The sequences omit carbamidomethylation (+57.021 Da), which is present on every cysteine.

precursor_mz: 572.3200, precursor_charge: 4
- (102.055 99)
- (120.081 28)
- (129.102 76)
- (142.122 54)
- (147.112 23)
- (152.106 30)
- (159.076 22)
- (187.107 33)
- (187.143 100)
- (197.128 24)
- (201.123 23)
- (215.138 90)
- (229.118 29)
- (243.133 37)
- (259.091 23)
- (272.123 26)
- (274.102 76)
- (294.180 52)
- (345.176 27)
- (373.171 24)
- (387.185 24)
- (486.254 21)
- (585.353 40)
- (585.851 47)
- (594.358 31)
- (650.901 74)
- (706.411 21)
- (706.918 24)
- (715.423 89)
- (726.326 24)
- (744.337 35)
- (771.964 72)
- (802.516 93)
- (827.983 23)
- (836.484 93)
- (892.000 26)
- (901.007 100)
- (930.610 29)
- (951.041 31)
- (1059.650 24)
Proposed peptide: LTGDVEELEIQEKPALKVFK
Reliability: 99%
Calculated mass: 2285.2519 Da
Backbone bonds with an ion: 14 of 19
Source protein: Cleavage and polyadenylation specificity factor subunit 3 (CPSF3, Q9UKF6)
Measured neutral mass: 2285.251 Da
Stretches of unproven order: L1-T2, G3-D4, P14-K17
Assignments: 102.055 immonium E, 120.081 immonium F, 129.102 y1-H2O, 147.112 y1, 159.076 int. TG, 187.143 a2, 197.128 y3^2+, 201.123 int. VE-CO, 215.138 b2, 229.118 int. VE, 243.133 int. EL, 259.091 int. EE, 272.123 int. GDV, 274.102 int. TGD, 294.180 y2, 373.171 int. TGDV, 387.185 b4, 486.254 b5, 585.353 y10-H2O^2+, 585.851 y10-NH3^2+, 594.358 y10^2+, 650.901 y11^2+, 706.411 y12-H2O^2+, 706.918 y12-H2O^2+ 13C, 715.423 y12^2+, 726.326 b7-H2O, 744.337 b7, 771.964 y13^2+, 802.516 y7, 836.484 y14^2+, 892.000 y15-H2O^2+, 901.007 y15^2+, 930.610 y8, 1059.650 y9

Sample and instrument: The sample was taken from Homo sapiens. Sample details: extract: whole proteome; method: triplex SILAC (light/medium/heavy), basic reversed-phase fractionation, Q Exactive; silac mix: light lenalidomide 1 uM, medium lenalidomide 10 uM, heavy DMSO; fraction: 06. The sample was digested using trypsin. Peptide fragmentation: HCD.